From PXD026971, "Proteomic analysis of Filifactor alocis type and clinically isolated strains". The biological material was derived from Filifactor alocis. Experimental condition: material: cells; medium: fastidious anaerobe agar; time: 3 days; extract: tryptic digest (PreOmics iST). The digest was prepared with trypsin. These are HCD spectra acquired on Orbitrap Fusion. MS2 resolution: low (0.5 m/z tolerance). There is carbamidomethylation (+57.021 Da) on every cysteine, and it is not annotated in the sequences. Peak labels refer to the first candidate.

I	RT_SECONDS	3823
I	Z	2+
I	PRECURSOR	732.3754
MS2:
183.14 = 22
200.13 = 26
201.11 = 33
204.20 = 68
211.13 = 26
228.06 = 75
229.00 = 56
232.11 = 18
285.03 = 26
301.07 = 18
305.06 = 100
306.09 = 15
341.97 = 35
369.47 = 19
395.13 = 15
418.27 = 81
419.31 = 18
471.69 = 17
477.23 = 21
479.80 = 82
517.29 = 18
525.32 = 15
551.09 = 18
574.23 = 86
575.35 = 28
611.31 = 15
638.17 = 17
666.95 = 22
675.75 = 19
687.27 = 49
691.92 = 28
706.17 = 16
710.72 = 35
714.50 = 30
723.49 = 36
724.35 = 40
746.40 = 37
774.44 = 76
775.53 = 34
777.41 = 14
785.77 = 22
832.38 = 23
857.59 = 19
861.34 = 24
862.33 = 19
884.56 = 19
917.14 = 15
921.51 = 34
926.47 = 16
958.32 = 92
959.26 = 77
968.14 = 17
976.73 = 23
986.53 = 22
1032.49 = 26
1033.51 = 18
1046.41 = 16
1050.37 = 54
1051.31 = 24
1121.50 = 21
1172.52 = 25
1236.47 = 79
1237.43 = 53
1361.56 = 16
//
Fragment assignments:
204.20  y2 +GK
305.06  y3 +T
418.27  y4 +I
517.29  y5 +V
574.23  y6 +G
687.27  y7 +I
774.44  y8 +S
921.51  y9 +M(+15.99)
1050.37  y10 +E
1236.47  y12 +GE
675.75  y13²⁺ +N
228.06  b2 +LN
285.03  b3 +G
777.41  b7
1046.41  b10 +IGV
1032.49  y10-H2O
211.13  b2-NH3
200.13  a2
723.49  prec-H2O²⁺
419.31  y4+i
575.35  y6+i
775.53  y8+i
1033.51  y10-H2O+i
1051.31  y10+i
1237.43  y12+i
Best match: LNGEEM(+15.99)SIGVITGK, probability 99%
PTMs: oxidation on M6
Chemical formula: C61H106N16O23S
Calculated mass: 1462.7337 Da
Error: +1.7 ppm
Matched intensity: 50%
Bonds covered: 12 of 13
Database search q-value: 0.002
Organism: Filifactor alocis
Observed mass: 1462.736 Da